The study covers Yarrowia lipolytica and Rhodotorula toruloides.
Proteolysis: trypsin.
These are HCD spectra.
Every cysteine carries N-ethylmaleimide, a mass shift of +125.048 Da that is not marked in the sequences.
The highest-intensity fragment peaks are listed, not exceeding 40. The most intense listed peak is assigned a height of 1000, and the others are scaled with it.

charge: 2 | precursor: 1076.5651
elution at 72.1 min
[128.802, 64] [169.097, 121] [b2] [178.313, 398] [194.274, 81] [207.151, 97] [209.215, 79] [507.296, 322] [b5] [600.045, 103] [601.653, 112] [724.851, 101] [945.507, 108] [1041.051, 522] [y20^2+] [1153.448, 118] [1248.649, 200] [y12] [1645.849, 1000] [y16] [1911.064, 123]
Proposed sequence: APPLQPTAQGLVSETEGTLSR (toss-up)
Observed mass: 2151.116 Da